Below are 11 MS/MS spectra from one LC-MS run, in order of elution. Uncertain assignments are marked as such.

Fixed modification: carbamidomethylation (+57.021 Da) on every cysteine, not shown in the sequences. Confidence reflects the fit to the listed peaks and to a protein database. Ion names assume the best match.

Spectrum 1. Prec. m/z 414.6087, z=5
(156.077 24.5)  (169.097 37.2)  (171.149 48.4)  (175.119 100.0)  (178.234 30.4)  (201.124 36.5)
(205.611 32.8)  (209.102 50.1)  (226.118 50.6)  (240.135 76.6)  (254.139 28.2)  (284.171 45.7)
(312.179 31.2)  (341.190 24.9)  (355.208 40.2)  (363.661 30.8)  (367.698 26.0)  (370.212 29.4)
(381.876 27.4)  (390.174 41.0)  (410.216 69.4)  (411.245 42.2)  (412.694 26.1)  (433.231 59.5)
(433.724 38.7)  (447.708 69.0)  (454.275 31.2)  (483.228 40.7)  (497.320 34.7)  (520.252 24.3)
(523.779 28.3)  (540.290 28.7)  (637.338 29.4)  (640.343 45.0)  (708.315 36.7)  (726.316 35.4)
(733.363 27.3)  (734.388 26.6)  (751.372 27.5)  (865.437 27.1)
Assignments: {"y3": 341.19, "y6": 640.34, "y8^2+": 433.23, "b6": 726.32, "b6^2+": 363.66, "b8^2+": 447.71, "b9^2+": 483.23, "y7-NH3": 751.37, "b6-H2O": 708.32, "int. PAA": 240.14}
Assignment: HRDDTTPAAAPAPQGLEHGK 90%
Explained intensity: 29% | Bond coverage: 6 of 19 | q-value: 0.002 | Precursor neutral mass: 2068.007 Da

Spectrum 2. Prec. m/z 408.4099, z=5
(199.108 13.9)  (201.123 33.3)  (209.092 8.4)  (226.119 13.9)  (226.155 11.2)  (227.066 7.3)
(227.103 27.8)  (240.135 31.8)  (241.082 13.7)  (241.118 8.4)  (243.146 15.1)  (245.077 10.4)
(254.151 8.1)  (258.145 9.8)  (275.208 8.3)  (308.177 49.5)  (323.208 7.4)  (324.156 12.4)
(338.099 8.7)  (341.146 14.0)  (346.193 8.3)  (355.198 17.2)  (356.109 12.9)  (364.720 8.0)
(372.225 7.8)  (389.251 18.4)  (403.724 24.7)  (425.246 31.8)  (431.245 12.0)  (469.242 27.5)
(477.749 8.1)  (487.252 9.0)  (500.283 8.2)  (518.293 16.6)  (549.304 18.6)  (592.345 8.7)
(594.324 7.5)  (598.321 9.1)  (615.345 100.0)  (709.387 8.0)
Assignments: {"y2": 275.21, "y3": 389.25, "y4": 518.29, "y5": 615.35, "y5^2+": 308.18, "y6^2+": 364.72, "b2": 258.15, "b3": 355.20, "b6": 709.39, "b7^2+": 403.72, "b8^2+": 469.24, "y3-NH3": 372.23, "y4-H2O": 500.28, "y5-NH3": 598.32, "y8-H2O^2+": 477.75, "b2-H2O": 240.14, "b2-NH3": 241.12, "b6-H2O^2+": 346.19, "int. EP-CO": 199.11, "int. EP-H2O": 209.09, "int. PK": 226.16, "int. ED-H2O": 227.07, "int. EP": 227.10, "int. NK": 243.15, "int. ED": 245.08, "int. PKP": 323.21, "int. PEP": 324.16, "int. PEN": 341.15, "int. PKPEP": 549.30}
Assignment: KEPKPEPMEEDLPENKK 99%
Explained intensity: 76% | Bond coverage: 10 of 16 | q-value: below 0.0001 | Precursor neutral mass: 2037.013 Da

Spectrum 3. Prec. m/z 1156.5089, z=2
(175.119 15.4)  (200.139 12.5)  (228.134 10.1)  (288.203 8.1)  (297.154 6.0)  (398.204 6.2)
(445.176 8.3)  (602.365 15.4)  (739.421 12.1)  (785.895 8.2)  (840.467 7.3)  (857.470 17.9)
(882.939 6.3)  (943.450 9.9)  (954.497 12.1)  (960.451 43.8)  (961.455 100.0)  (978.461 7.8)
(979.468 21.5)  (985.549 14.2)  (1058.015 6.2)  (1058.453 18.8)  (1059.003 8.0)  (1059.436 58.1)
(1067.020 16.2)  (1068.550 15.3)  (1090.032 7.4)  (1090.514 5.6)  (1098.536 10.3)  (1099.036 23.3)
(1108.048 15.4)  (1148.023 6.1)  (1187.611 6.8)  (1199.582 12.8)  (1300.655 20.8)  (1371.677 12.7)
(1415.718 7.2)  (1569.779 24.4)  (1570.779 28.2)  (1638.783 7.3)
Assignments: {"y1": 175.12, "y2": 288.20, "y5": 602.37, "y6": 739.42, "y7": 840.47, "y9": 1068.55, "y10": 1199.58, "y12": 1371.68, "y14": 1569.78, "y15-H3PO4": 1638.78, "b3-H2O": 297.15, "b4-CH4SO": 398.20, "b4-NH3": 445.18, "y14 13C": 1570.78}
Assignment: QSVM[+15.9949]NS[+79.9663]PTATMNNTHSNILR 95%
Explained intensity: 27% | Bond coverage: 9 of 19 | Precursor neutral mass: 2311.003 Da

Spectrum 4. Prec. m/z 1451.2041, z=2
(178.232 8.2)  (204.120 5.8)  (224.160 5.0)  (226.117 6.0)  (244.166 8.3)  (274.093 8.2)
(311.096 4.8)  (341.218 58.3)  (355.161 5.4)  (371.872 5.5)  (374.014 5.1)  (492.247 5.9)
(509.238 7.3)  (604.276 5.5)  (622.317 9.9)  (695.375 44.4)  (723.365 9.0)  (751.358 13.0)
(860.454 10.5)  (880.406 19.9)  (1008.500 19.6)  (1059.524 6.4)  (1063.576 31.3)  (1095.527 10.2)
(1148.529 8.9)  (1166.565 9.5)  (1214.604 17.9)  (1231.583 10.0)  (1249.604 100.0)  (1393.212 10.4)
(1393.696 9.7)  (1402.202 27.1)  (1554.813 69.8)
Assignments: {"y2": 244.17, "y3": 341.22, "y6": 695.38, "y10": 1063.58, "y15": 1554.81, "b4": 509.24, "b5": 622.32, "b6": 751.36, "b7": 880.41, "b8": 1008.50, "b9": 1095.53, "b10": 1166.57, "b11-H3PO4": 1249.60, "a6": 723.37, "precursor-H3PO4^2+": 1402.20, "int. PQ": 226.12, "int. PQE": 355.16, "int. PPPAE": 492.25}
Assignment: HLEELEEKSAT[+79.9663]PPPAEPASLPQEPPK 90%
Explained intensity: 79% | Bond coverage: 12 of 25 | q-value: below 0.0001 | Precursor neutral mass: 2900.394 Da

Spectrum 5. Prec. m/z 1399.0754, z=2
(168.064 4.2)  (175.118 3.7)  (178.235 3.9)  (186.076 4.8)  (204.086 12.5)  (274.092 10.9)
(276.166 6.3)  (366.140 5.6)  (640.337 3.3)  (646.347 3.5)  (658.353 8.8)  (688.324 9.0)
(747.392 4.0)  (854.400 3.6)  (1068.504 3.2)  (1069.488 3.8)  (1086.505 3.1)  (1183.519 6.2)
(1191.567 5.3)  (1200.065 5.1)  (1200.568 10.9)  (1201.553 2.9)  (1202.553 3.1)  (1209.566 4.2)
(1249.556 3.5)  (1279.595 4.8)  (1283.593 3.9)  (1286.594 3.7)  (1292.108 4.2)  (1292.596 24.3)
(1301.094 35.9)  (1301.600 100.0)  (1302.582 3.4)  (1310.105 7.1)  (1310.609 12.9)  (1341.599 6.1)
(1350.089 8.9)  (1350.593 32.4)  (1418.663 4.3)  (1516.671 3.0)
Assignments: {"y1": 175.12, "y2": 276.17, "y6": 646.35, "y7": 747.39, "y14": 1516.67, "b6": 688.32, "y14-H3PO4": 1418.66, "b8-H3PO4": 854.40, "b10-H3PO4": 1068.50, "b11-H3PO4": 1183.52, "precursor-H3PO4^2+": 1350.09}
Assignment: SDISERPS[+79.9663]VDDVESETGS[+79.9663]TGALETR 25% / SDISERPS[+79.9663]VDDVES[+79.9663]ETGSTGALETR 20% / SDISERPS[+79.9663]VDDVESET[+79.9663]GSTGALETR 15% / S[+79.9663]DISERPSVDDVESETGS[+79.9663]TGALETR 5%
These differ only in where the modification sits.
Precursor neutral mass: 2796.136 Da

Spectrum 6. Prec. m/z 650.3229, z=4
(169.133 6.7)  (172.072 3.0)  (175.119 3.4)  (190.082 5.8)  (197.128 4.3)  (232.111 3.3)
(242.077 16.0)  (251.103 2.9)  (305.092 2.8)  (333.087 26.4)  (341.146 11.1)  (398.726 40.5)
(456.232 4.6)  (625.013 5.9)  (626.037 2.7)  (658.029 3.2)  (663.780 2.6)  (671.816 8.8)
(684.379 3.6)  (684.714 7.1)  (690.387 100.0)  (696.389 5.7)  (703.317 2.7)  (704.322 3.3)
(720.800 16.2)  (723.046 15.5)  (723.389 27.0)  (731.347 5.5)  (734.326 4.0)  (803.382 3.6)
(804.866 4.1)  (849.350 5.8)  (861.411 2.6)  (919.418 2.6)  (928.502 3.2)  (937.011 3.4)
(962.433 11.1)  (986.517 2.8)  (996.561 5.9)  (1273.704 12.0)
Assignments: {"y1": 175.12, "y7^2+": 398.73, "y19^3+": 723.05, "b3": 333.09, "y17-H3PO4^2+": 937.01, "a3": 305.09}
Assignment: DGCVPVFQVRPTAPPT[+79.9663]PSSRPPR 45% / DGCVPVFQVRPT[+79.9663]APPTPSSRPPR 10%
These differ only in where the modification sits.
Precursor neutral mass: 2597.262 Da

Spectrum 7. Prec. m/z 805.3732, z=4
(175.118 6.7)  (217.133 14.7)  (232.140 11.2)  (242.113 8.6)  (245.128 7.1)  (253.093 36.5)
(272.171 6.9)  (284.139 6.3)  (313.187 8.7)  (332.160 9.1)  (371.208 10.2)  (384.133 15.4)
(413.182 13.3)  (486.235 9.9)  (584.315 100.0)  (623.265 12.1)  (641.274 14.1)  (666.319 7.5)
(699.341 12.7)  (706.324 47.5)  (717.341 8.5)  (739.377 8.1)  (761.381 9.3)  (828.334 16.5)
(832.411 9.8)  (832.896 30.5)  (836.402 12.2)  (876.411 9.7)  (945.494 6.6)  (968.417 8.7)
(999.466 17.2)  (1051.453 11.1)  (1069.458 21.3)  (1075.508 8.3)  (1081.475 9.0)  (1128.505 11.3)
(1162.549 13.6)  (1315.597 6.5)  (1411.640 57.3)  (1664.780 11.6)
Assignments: {"y1": 175.12, "y5": 584.32, "y6": 699.34, "y7": 836.40, "y8": 999.47, "y9": 1128.51, "y11": 1411.64, "y11^2+": 706.32, "y14": 1664.78, "y14^2+": 832.90, "y15^2+": 876.41, "y19^2+": 1075.51, "y19^3+": 717.34, "b2": 253.09, "b3": 384.13, "b5": 641.27, "b8": 968.42, "b9": 1069.46, "b5-H2O": 623.27, "b9-H2O": 1051.45, "int. PF-CO": 217.13, "int. SPG": 242.11, "int. PF": 245.13, "int. PW": 284.14, "int. PFS": 332.16, "int. PWE": 413.18, "int. MKEP": 486.24, "int. PWEYHD": 828.33}
Assignment: DHMKEPTETPGPFSPGVPWEYHDPTPNR 99%
Explained intensity: 83% | Bond coverage: 14 of 27 | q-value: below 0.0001 | Precursor neutral mass: 3217.464 Da

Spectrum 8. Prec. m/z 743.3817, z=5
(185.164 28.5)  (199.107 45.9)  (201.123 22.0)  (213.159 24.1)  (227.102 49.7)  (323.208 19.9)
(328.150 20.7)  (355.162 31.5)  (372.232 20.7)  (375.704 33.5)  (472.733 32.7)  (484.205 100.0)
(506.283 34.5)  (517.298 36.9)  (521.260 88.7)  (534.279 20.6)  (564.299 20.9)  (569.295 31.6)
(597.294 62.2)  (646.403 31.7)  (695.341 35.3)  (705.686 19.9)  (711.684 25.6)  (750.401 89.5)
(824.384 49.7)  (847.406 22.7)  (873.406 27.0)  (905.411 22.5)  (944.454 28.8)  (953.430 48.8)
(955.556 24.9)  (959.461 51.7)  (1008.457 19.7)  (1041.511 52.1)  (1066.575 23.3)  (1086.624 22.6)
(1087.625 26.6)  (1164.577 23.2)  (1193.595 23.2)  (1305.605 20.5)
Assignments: {"y4": 506.28, "y7": 847.41, "y8": 944.45, "y8^2+": 472.73, "y9": 1041.51, "y9^2+": 521.26, "b10": 1164.58, "b6-H3PO4": 646.40, "b7-H3PO4^2+": 372.23, "int. PPK": 323.21, "int. PET": 328.15}
Assignment: LLRPPS[+79.9663]PPPEPETPEPPKPPVPLEPPPEDHPPR 60%
Precursor neutral mass: 3711.872 Da

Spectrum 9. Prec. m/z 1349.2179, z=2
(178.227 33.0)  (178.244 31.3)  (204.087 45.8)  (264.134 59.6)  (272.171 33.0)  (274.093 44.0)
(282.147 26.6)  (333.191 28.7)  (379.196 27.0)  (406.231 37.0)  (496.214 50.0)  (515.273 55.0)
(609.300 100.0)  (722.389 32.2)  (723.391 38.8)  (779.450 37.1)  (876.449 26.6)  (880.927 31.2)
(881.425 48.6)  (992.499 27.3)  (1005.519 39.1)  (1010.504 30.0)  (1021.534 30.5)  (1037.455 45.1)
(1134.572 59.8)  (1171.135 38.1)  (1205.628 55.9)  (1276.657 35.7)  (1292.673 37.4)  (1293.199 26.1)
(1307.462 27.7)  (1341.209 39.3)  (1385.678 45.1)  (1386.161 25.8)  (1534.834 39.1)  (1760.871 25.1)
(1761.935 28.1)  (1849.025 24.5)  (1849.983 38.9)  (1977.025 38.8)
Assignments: {"y2": 272.17, "y4": 515.27, "b5": 496.21, "b6": 609.30, "b7": 722.39}
Assignment: DGVSHLIQSGGLGGLQHNTVLVGWPR 60%
Precursor neutral mass: 2696.421 Da

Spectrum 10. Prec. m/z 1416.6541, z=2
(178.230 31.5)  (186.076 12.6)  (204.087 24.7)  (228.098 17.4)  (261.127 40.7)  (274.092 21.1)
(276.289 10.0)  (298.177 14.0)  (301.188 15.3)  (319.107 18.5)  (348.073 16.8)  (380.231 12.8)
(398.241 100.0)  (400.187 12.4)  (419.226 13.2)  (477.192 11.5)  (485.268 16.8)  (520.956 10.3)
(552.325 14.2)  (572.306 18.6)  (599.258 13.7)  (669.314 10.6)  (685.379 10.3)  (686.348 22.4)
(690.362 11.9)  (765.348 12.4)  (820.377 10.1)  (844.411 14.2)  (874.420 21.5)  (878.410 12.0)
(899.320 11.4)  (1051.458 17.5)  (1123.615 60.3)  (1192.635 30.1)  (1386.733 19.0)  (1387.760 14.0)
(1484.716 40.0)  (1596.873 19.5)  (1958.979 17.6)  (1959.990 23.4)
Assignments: {"y3": 301.19, "y4": 398.24, "y5": 485.27, "y6": 572.31, "y7": 685.38, "y11": 1123.62, "y14": 1484.72, "b3": 319.11, "y4-H2O": 380.23, "y12-H3PO4": 1192.64, "y14-H3PO4": 1386.73, "y16-H3PO4": 1596.87, "int. SPL": 298.18, "int. PPIMI": 552.33}
Assignment: SCAWPTSNFSPLPPS[+79.9663]PPIMISSPPGK 90%
Explained intensity: 47% | Bond coverage: 8 of 25 | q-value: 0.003 | Precursor neutral mass: 2831.294 Da

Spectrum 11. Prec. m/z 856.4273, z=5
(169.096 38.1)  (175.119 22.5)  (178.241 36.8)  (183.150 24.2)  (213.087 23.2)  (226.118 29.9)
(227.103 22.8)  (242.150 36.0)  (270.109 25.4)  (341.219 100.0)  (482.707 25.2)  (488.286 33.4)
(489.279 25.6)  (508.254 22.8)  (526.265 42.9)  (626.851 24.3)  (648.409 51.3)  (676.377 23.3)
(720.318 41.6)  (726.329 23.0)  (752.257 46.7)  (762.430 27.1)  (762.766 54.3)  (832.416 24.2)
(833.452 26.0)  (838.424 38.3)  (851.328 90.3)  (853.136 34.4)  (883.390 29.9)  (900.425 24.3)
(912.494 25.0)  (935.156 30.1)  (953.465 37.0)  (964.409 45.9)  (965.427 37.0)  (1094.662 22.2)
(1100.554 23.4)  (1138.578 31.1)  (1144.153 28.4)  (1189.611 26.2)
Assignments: {"y3": 341.22, "y6": 648.41, "y21^3+": 762.43, "b2": 213.09, "b6": 752.26, "b7": 851.33, "b8": 964.41, "int. PGA": 226.12, "int. DGP": 270.11, "int. VKLS[+79.9663]": 508.25, "y21^3+ 13C": 762.77}
Assignment: DPCSYEVLQASDIMDGPDPGAPVKLPCLPVKLS[+79.9663]PPLPPK 55% / DPCSYEVLQAS[+79.9663]DIMDGPDPGAPVKLPCLPVKLSPPLPPK 5%
These differ only in where the modification sits.
Precursor neutral mass: 4277.100 Da

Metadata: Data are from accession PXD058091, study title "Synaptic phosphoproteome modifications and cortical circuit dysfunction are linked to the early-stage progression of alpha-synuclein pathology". The sample originates from Mus musculus. Experimental condition: strain: C57; material: sensorimotor cortex homogenate; treatment: alpha-synuclein preformed fibrils; time: 3 months post-injection; extract: phosphopeptide enrichment (PolyMAC). The proteins underwent trypsin digestion. The instrument was Orbitrap Fusion Lumos, and the fragmentation method was HCD.